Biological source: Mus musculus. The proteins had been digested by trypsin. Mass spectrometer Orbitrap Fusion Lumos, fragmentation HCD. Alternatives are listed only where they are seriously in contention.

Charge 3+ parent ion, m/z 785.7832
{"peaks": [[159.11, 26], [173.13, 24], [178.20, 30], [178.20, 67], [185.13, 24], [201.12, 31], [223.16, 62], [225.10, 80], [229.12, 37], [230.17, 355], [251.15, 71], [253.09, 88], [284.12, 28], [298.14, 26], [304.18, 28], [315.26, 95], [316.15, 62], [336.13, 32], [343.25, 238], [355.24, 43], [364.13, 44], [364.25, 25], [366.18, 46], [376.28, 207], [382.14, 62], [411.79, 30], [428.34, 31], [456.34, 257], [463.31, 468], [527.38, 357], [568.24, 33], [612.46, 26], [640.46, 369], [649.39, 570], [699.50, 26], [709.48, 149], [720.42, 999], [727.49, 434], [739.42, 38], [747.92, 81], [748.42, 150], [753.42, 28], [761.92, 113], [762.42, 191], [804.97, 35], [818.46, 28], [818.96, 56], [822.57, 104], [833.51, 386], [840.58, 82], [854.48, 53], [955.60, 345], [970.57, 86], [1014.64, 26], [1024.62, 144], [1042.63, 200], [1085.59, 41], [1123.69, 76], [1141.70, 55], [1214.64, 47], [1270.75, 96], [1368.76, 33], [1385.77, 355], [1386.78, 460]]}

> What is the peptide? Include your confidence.
* [TMT6plex]-LIALSIDSVEDHLAWSK[TMT6plex], 0.99

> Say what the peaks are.
173.13 → int. LS-CO
185.13 → int. IA
201.12 → int. LS
223.16 → y2-H2O(2+)
225.10 → int. DH-CO
229.12 → int. ID
230.17 → tag ion
251.15 → int. HL
253.09 → int. DH
298.14 → int. SID-H2O
315.26 → a1
316.15 → int. SID
343.25 → b1
364.13 → int. EDH-H2O
366.18 → int. DHL
376.28 → y1
382.14 → int. EDH
428.34 → a2
456.34 → b2
463.31 → y2
527.38 → b3
612.46 → a4
640.46 → b4
649.39 → y3
699.50 → a5
709.48 → b5-H2O
720.42 → y4
727.49 → b5
761.92 → b12(2+)
762.42 → b12(2+)+i
818.46 → b13(2+)
822.57 → b6-H2O
833.51 → y5
840.58 → b6
955.60 → b7
970.57 → y6
1014.64 → a8
1024.62 → b8-H2O
1042.63 → b8
1085.59 → y7
1123.69 → b9-H2O
1141.70 → b9
1214.64 → y8
1270.75 → b10
1385.77 → b11
1386.78 → b11+i

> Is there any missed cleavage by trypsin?
None present.

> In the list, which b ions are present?
b1, b2, b3, b4, b5, b6, b7, b8, b9, b10, b11, b12 and b13.